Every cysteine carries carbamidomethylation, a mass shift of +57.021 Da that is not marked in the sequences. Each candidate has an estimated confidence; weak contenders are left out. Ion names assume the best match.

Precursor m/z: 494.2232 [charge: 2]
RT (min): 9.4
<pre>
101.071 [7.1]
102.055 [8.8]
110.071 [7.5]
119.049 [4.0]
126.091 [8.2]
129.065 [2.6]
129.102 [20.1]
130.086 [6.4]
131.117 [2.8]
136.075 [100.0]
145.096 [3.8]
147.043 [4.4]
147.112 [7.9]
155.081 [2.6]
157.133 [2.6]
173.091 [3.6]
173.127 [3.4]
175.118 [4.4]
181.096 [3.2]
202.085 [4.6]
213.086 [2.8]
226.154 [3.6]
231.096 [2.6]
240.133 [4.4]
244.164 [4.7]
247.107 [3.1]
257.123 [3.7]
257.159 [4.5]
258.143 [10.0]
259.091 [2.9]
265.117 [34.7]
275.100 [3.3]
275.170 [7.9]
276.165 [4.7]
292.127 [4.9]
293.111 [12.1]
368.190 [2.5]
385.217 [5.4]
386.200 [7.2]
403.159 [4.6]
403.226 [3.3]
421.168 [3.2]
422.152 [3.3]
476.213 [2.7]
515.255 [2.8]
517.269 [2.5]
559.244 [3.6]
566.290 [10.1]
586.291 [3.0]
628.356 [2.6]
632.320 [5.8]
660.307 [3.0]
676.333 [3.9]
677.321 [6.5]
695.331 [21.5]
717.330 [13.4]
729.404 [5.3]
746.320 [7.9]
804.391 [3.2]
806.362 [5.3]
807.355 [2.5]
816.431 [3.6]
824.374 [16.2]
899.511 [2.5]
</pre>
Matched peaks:
imm. Y: 136.08
a2: 265.12
y5: 695.33
y1-H2O: 129.10
y6: 824.37
b2: 293.11
y4: 566.29
y2-NH3: 258.14
imm. E: 102.06
y1: 147.11
y2: 275.17
y3-NH3: 386.20
imm. Q: 101.07
y5-H2O: 677.32
y1-NH3: 130.09
y3-H2O: 385.22
y6-H2O: 806.36
int. YQ: 292.13
int. EYQ-H2O: 403.16
y2-H2O: 257.16
int. QQ: 257.12
b3: 422.15
b2-H2O: 275.10
y3: 403.23
int. EYQ: 421.17
int. EE: 259.09
int. EE-CO: 231.10
y6-NH3: 807.36
Potential peptides:
- YEEYQQK (secure)
Modifications: none
Molecular formula: C44H62N10O16
Monoisotopic mass: 986.4345 Da
Precursor mass error: -2.7 ppm
Share of listed intensity explained: 69%
Protein: Protein ERGIC-53-like (LOC116302416, A0A6P8ILB3)
Residues: 278-284
Peptide ends: one end was not made by the enzyme

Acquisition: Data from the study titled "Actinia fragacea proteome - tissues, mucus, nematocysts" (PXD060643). Organism(s): Actinia fragacea. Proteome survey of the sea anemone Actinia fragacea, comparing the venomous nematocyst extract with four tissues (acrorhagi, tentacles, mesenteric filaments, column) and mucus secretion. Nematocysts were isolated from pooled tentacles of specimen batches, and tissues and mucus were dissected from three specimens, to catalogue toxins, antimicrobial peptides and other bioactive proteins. The sample: extract: SDT buffer protein extract, trypsin digest. The digesting enzyme was trypsin. Acquired on Q Exactive HF with HCD.